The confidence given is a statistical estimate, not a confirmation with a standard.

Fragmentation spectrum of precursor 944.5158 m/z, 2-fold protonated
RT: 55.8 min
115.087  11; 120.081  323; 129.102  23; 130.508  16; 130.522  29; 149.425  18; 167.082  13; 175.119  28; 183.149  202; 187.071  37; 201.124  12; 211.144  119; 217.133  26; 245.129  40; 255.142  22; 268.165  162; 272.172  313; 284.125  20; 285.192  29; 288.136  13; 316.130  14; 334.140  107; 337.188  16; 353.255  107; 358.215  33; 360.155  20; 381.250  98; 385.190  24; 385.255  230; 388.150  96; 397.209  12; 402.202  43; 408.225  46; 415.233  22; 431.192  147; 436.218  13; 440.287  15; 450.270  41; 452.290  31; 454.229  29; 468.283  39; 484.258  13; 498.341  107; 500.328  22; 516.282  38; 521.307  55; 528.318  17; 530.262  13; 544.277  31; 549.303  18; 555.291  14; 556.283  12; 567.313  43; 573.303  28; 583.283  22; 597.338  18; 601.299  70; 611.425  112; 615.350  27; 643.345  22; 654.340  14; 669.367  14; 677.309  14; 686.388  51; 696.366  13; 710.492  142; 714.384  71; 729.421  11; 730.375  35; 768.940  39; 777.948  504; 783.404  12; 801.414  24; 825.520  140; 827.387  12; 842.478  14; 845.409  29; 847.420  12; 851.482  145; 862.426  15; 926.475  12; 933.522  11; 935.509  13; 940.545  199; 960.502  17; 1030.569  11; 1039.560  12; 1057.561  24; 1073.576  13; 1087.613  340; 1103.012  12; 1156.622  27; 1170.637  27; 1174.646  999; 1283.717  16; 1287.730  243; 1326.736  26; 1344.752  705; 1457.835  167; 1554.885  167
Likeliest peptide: ADFPLGLSFDDVLLLPR
How sure: confident
Lower-ranked matches: -
Molecular formula: C89H138N20O25
Theoretical neutral mass: 1887.0142 Da
Precursor error: +1.5 ppm
Share of listed intensity explained: 84%
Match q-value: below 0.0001
Organism: Akkermansia muciniphila
Precursor neutral mass: 1887.017 Da
Order not shown by the fragments: A1-D2
Interpreted peaks: {"F immonium": 120.081, "y1": 175.119, "internal PL-CO": 183.149, "b2": 187.071, "internal LS": 201.124, "internal PL": 211.144, "internal FP-CO": 217.133, "internal FP": 245.129, "y2-NH3": 255.142, "internal PLG": 268.165, "y2": 272.172, "b3-H2O": 316.130, "b3": 334.140, "internal FPL": 358.215, "internal DFP": 360.155, "internal PLGL": 381.250, "y3": 385.255, "internal FPLG": 415.233, "b4": 431.192, "internal PLGLS": 468.283, "y4": 498.341, "a5": 516.282, "b5": 544.277, "a6": 573.303, "b6-H2O": 583.283, "b6": 601.299, "y5": 611.425, "internal PLGLSF": 615.350, "a7": 686.388, "b7-H2O": 696.366, "y6": 710.492, "b7": 714.384, "y13++": 729.421, "y14-H2O++": 768.940, "y14++": 777.948, "b8-H2O": 783.404, "b8": 801.414, "y7": 825.520, "y15-H2O++": 842.478, "y15++": 851.482, "precursor-H2O++": 935.509, "y8": 940.545, "y9": 1087.613, "y10": 1174.646, "y11": 1287.730, "y12-H2O": 1326.736, "y12": 1344.752, "y13": 1457.835, "y14": 1554.885}

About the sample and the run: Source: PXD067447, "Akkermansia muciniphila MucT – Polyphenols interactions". Sample organism: Akkermansia muciniphila ATCC BAA-835. The sample: strain: MucT (ATCC BAA-835); material: cells; medium: basal medium; treatment: vehicle control; time: 12 h. Enzymatic digestion was performed using trypsin. Instrument: Orbitrap Exploris 480 (fragmentation by HCD).